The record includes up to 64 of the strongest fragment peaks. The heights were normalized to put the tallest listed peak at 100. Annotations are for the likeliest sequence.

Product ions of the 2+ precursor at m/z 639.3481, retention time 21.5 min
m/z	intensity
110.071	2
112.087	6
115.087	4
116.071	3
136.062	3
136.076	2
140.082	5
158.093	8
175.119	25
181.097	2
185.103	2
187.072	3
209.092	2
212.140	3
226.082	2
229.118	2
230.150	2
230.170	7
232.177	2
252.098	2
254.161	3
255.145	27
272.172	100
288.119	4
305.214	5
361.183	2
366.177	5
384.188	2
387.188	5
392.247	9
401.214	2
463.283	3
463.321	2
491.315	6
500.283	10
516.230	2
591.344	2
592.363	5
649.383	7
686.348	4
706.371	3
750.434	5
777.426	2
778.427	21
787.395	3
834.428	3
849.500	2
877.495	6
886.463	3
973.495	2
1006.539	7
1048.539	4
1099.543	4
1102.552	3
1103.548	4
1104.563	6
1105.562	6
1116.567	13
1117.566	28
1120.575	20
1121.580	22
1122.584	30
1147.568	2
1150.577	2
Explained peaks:
175.119  y1
272.172  y2
401.214  y3
500.283  y4
686.348  y6
787.395  y7
886.463  y8
392.247  b1
491.315  b2
592.363  b3
649.383  b4
778.427  b5
877.495  b6
1006.539  b7
158.093  y1-NH3
254.161  y2-H2O
255.145  y2-NH3
384.188  y3-NH3
463.321  a2
750.434  a5
849.500  a6
187.072  internal-GE
229.118  internal-EV
288.119  internal-TGE
387.188  internal-VTGE
112.087  imm(R-NH3)
305.214  intact tag
Interpretation: (tmtpro)-SVTGEVEPR (high, 99%)
Modified residues: a TMTpro tag on the N-terminus; Theoretical neutral mass: 1276.6948 Da; Backbone bonds with an ion: 8 of 8; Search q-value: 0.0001; Observed mass: 1276.682 Da; Order not shown by the fragments: none

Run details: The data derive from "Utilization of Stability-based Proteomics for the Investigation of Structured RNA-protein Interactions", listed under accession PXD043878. Material from Homo sapiens was analysed. Sample conditions: strain: LNCaP; material: nuclear lysate. Proteins were proteolysed with trypsin. Instrument: Orbitrap Exploris 480; fragmentation: HCD.